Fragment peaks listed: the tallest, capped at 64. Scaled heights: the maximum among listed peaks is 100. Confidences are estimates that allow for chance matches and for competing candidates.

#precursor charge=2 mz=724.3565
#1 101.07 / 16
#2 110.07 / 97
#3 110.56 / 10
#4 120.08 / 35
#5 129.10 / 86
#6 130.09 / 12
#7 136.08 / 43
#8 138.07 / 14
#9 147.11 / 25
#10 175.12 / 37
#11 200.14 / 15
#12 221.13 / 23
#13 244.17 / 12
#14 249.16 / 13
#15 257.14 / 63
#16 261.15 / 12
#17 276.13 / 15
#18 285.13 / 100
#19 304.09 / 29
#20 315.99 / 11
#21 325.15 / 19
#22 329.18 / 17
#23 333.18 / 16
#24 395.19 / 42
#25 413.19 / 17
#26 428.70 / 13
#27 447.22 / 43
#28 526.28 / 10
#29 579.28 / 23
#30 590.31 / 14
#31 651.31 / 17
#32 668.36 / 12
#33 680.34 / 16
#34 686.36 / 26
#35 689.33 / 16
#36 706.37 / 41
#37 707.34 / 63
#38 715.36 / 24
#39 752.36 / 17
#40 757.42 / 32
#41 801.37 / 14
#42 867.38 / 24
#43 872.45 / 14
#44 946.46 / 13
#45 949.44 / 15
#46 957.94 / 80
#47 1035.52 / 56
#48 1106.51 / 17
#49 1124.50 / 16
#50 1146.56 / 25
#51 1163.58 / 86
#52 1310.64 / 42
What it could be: {"HFQYDNVIQGAR": "99%"}
Modified residues: none | Molecular formula: C64H94N20O19 | Intensity explained: 48% | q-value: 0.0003 | Measured neutral mass: 1446.698 Da
Peaks accounted for:
imm. Q 101.07
imm. H 110.07
imm. F 120.08
imm. Y 136.08
y1 175.12
a2 257.14
internal-FQ 276.13
b2 285.13
b3-H2O 395.19
b3 413.19
prec-H2O++ 715.36
y7 757.42
y8 872.45
y9 1035.52
y10-NH3 1146.56
y10 1163.58
y11 1310.64

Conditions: Derived from Maribacter sp. MAR_2009_72. The sample: strain: MAR_2009_72 (DSM 29384); material: cells; medium: HaHa_100V with 0.3 g/L casamino acids; treatment: galactose; dose: 2 g/L; time: harvest at OD600 0.25. Cleavage enzyme: trypsin. Recorded with HCD fragmentation (instrument: Q Exactive HF).